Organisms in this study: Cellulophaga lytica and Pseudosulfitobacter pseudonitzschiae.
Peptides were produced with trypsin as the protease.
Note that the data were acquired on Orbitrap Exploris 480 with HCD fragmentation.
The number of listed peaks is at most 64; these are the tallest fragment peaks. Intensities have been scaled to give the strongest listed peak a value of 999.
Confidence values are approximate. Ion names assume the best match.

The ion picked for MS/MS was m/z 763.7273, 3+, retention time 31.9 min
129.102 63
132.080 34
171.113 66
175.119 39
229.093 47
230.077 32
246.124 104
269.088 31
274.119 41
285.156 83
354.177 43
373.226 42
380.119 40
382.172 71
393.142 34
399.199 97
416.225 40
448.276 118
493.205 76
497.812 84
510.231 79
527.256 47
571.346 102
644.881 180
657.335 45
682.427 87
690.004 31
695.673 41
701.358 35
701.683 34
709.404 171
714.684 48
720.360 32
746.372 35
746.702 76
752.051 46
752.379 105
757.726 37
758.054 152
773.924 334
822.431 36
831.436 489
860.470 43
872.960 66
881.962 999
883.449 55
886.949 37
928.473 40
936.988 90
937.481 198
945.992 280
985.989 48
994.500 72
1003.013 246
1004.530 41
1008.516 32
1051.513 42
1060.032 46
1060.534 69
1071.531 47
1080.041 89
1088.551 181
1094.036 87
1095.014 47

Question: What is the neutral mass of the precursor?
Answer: (m/z − 1.00728) × 3 = 2288.160 Da.

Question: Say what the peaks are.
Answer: 881.962 -> y15^2, 831.436 -> y14^2, 773.924 -> y13^2, 945.992 -> y16^2, 1003.013 -> y17^2, 937.481 -> y16-17^2, 1088.551 -> y19^2, 644.881 -> y11^2, 709.404 -> y12^2, 758.054 -> precursor-17^3, 448.276 -> y8^2, 571.346 -> y10^2, 399.199 -> b4, 936.988 -> y16-18^2, 1080.041 -> y19-17^2, 682.427 -> y6, 497.812 -> y9^2, 285.156 -> b3, 510.231 -> b5-17, 994.500 -> y17-17^2, 382.172 -> b4-17, 1060.534 -> y18^2 iso1, 872.960 -> y15-18^2, 171.113 -> b2, 527.256 -> b5, 229.093 -> NN internal, 1060.032 -> y18^2, 1051.513 -> y18-17^2, 175.119 -> y1, 757.726 -> precursor-18^3, 822.431 -> y14-18^2

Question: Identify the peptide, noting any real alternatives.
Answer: {"LGNNQTDEEFFVGRPVLPTR": "almost certain"}

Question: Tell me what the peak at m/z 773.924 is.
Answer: m/z 773.924 is labelled y13^2, which refers to the last 13 residues (EEFFVGRPVLPTR), charge 2+.

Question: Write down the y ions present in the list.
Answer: y1, y6, y8, y9, y10, y11, y12, y13, y14, y15, y16, y17, y18 and y19.

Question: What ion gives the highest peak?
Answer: The peak at m/z 881.962 comes from y15^2, that is, the last 15 residues (TDEEFFVGRPVLPTR), charge 2+.